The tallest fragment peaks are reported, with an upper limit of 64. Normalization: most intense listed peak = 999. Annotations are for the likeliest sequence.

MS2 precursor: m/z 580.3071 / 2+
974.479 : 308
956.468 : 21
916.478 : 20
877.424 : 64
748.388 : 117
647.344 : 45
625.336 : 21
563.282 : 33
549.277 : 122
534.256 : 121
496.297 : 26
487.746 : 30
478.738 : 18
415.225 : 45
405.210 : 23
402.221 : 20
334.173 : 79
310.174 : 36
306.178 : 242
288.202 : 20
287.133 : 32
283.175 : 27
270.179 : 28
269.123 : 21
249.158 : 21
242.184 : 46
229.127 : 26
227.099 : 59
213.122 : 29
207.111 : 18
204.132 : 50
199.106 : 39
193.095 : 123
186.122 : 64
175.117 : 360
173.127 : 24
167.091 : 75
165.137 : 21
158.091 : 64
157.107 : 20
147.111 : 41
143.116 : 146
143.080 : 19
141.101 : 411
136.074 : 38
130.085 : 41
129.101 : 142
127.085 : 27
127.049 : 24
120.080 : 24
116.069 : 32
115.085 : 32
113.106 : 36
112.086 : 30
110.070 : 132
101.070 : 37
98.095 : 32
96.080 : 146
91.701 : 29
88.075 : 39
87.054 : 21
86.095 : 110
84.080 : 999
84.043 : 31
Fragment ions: {"y1": 175.12, "y5": 534.26, "y6": 647.34, "y7": 748.39, "y8": 877.42, "y9": 974.48, "y9 2+": 487.75, "b1": 186.12, "b2": 283.18, "y1-H2O": 157.11, "y1-NH3": 158.09, "y9-H2O": 956.47, "y9-H2O 2+": 478.74, "imm E-H2O": 84.04, "imm K-NH3": 84.08, "imm L/I": 86.10, "imm N": 87.05, "imm R-NH3": 112.09}
Possible peptides: {"(cam)-KPETLGSNTR": "medium, 80%", "K(cam)PETLGSNTR": "very low, 5%"}

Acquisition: Runs compare knockout and wild-type samples across two acquisition batches. The later batch pairs liver and lung samples from individual knockout and wild-type animals; the earlier batch splits samples into H and L groups. Sample details: genotype: wild type. The enzyme used for digestion was trypsin. Precursor fragmentation: HCD.